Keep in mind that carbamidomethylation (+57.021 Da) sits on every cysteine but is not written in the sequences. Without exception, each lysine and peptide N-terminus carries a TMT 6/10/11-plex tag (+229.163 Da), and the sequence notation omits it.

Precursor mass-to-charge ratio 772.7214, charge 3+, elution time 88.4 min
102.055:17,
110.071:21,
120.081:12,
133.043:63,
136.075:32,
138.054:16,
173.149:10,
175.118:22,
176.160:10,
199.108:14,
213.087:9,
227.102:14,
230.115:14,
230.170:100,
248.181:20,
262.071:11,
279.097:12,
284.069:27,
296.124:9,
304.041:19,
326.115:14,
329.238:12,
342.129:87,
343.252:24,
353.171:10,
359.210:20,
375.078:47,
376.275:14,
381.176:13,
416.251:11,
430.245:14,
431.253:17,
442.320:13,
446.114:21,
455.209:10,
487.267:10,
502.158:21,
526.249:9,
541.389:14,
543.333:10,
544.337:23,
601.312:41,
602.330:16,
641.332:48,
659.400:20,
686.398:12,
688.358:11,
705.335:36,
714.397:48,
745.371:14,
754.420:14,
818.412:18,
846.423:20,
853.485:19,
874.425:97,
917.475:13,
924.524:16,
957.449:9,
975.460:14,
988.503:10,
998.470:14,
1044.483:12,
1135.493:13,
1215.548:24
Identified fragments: y1+ (175.118), y6+ (705.335), y6++ (353.171), y7+ (818.412), y8+ (917.475), b1+ (359.210), b2+ (487.267), b3+ (601.312), b4+ (714.397), b5+ (874.425), b8+ (1215.548), y6-CH4SO+ (641.332), y7-CH4SO+ (754.420), y8-CH4SO+ (853.485), y9-CH4SO+ (924.524), a4+ (686.398), int. PED (342.129), int. PEDL (455.209), int. CPED (502.158), int. PEDLA (526.249), imm(E) (102.055), imm(C(cam)) (133.043), intact tag (230.170)
Putative IDs:
1) EQNICPEDLAVIPM[+15.9949]TANR: confident
Modified residues: oxidation on M14; Molecular formula: C94[13C]4H163N26[15N]O33S2; Monoisotopic mass: 2315.1453 Da; Bond coverage: 10 of 17; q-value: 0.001; Protein's organism: Equus caballus; Neutral mass: 2315.142 Da; Residues the ladder does not order: P6-D8, L9-A10, P13-N17

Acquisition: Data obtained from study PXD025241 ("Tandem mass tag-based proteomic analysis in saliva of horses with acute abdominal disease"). Source organism: Equus caballus. The study asks how the salivary proteome of horses changes with acute abdominal disease, to find possible biomarkers. Saliva from diseased horses and healthy horses was labelled with TMT 6-plex and run in multiplexed sets, each containing a pooled internal standard. Sample conditions: material: saliva; mixed conditions: acute abdominal disease and healthy horses with pooled internal standard. Peptides were generated by digestion with trypsin. What were the spectra measured on? Q Exactive Plus.